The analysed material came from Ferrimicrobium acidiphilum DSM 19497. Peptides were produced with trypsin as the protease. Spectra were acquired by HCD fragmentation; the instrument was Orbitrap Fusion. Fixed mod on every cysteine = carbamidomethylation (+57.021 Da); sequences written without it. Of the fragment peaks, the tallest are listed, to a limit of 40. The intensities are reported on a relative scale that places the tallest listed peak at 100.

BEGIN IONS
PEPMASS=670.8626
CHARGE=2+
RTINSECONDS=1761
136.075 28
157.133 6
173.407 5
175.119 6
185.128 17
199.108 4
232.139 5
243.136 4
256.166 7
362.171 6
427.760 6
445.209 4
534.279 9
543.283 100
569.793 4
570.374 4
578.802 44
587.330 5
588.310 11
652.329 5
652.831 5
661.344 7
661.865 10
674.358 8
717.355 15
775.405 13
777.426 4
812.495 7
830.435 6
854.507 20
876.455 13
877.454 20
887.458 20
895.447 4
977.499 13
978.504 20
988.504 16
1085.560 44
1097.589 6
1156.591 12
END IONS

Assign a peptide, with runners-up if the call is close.
LAAPTGLEGQLDR (confidence 99%)

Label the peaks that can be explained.
* 157.133 = a2
* 175.119 = y1
* 185.128 = b2
* 199.108 = internal-PT
* 243.136 = internal-LE
* 256.166 = b3
* 534.279 = y10-18(2+)
* 543.283 = y10(2+)
* 569.793 = y11-18(2+)
* 578.802 = y11(2+)
* 588.310 = y5
* 717.355 = y6
* 830.435 = y7
* 887.458 = y8
* 988.504 = y9
* 1085.560 = y10
* 1156.591 = y11

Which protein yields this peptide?
Uncharacterized protein (FEAC_30370, A0A0D8FPM5), residues 600 to 612.

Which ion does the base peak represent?
The m/z 543.283 peak is y10(2+), meaning the last 10 residues (PTGLEGQLDR), charge 2+.